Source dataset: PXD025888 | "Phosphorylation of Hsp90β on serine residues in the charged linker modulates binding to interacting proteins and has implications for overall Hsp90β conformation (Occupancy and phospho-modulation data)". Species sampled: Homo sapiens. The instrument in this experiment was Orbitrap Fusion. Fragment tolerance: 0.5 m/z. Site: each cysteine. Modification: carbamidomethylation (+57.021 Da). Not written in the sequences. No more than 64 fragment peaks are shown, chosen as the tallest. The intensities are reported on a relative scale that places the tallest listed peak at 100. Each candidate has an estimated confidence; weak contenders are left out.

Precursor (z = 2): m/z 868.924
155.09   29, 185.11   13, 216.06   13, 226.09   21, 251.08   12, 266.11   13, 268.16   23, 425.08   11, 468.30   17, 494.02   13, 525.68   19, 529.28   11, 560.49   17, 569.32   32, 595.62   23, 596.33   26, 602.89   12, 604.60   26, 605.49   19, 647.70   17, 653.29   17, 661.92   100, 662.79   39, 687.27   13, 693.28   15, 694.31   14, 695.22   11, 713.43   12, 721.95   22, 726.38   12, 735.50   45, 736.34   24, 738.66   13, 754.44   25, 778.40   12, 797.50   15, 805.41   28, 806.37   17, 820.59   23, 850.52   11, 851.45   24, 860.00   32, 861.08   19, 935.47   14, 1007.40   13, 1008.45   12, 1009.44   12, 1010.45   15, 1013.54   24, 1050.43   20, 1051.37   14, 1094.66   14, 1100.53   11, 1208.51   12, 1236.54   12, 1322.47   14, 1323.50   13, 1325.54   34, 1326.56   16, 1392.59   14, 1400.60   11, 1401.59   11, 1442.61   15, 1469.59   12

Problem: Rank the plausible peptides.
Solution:
  R(+10)EEMHLEDSANFIK(+8) 99%

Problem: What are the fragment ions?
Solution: [(155.09, "y1+"), (251.08, "y2-NH3+"), (268.16, "y2+ or a2+"), (425.08, "b3+"), (468.30, "b7++"), (529.28, "y4+"), (569.32, "b9++"), (661.92, "b11++"), (687.27, "y6+"), (693.28, "b5+"), (735.50, "b12++"), (778.40, "a6+"), (860.00, "p-H2O++"), (935.47, "b7+"), (1050.43, "b8+"), (1051.37, "b8+ 13C"), (1208.51, "b10+"), (1322.47, "b11+"), (1323.50, "b11+ 13C"), (1469.59, "b12+")]